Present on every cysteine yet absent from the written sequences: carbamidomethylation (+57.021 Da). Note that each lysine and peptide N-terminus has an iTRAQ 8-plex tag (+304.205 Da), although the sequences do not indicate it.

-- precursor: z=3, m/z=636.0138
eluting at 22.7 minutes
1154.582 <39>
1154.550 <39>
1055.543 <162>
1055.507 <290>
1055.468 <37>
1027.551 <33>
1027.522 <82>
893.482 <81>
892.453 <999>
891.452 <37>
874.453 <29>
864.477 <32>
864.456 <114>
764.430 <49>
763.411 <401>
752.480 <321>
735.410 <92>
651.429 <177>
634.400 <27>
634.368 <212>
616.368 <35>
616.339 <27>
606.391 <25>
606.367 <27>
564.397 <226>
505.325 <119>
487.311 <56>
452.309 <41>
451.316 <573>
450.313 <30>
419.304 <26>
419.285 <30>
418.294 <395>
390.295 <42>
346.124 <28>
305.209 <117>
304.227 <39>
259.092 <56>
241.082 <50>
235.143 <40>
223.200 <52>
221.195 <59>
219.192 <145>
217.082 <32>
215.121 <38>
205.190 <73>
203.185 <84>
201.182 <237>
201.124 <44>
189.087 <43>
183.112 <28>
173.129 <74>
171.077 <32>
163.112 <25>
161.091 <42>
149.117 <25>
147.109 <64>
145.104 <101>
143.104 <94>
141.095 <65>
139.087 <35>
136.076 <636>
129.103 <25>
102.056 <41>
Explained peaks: 451.316 -> y1 | 564.397 -> y2 | 651.429 -> y3 | 752.480 -> y4 | 418.294 -> b1 | 505.325 -> b2 | 634.368 -> b3 | 763.411 -> b4 | 892.453 -> b5 | 1055.507 -> b6 | 1154.582 -> b7 | 634.400 -> y3-NH3 | 487.311 -> b2-H2O | 390.295 -> a1 | 606.367 -> a3 | 735.410 -> a4 | 864.456 -> a5 | 1027.522 -> a6 | 161.091 -> int. TS-CO | 171.077 -> int. TS-H2O | 173.129 -> int. VT-CO | 183.112 -> int. VT-H2O | 189.087 -> int. TS | 201.124 -> int. VT | 217.082 -> int. SE | 241.082 -> int. EE-H2O | 259.092 -> int. EE | 346.124 -> int. SEE | 102.056 -> immonium E | 136.076 -> immonium Y | 305.209 -> cleaved tag
Best match: ISEEEYVTSIK, confident
Elemental formula: C71[13C]14H140N18[15N]2O28; Monoisotopic mass: 1905.0556 Da; Precursor error: -18.9 ppm; Bond coverage: 10 of 10; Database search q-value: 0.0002; Observed mass: 1905.020 Da; Order taken from the database: none

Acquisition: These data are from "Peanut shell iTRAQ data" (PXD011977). The origin of the sample is Arachis hypogaea. Conditions of this sample: run type: fraction series; material: shell; extract: high-pH reversed-phase peptide fraction; itraq channels: mixed treatment conditions. Cleaved with trypsin. Source instrument: TripleTOF 5600.